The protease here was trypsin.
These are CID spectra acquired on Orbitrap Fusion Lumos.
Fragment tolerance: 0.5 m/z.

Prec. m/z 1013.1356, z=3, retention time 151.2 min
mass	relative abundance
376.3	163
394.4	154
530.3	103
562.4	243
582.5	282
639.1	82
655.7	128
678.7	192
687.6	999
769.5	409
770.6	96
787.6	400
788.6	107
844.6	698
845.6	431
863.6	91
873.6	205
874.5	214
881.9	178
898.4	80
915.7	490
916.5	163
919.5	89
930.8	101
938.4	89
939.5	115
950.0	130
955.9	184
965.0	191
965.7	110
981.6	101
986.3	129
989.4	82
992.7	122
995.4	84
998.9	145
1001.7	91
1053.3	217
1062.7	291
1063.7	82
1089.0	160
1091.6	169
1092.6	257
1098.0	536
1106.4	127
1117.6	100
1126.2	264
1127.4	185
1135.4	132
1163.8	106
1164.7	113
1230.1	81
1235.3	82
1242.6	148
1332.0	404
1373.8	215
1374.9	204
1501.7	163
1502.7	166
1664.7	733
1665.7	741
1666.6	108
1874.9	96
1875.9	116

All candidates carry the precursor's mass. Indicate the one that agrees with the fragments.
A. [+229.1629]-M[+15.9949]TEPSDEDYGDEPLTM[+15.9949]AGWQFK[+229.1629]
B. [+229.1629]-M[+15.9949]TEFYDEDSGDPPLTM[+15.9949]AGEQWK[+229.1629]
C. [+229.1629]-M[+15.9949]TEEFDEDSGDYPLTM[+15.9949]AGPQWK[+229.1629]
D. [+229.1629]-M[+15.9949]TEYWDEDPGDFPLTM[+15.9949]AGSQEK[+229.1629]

Choose C, [+229.1629]-M[+15.9949]TEEFDEDSGDYPLTM[+15.9949]AGPQWK[+229.1629].

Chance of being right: 99%
Annotation: 376.3 is y1, 394.4 is y4++, 562.4 is y2, 582.5 is y8++, 639.1 is y9++, 687.6 is y10++, 787.6 is y4, 788.6 is y4 isotope, 844.6 is y5, 845.6 is y5 isotope, 898.4 is y14++, 915.7 is y6, 916.5 is y6 isotope, 1062.7 is y7, 1063.7 is y7 isotope, 1126.2 is b18++, 1163.8 is y8, 1242.6 is b8, 1332.0 is b21++, 1373.8 is y10, 1374.9 is y10 isotope, 1501.7 is b11, 1502.7 is b11 isotope, 1664.7 is b12, 1665.7 is b12 isotope, 1874.9 is b14, 1875.9 is b14 isotope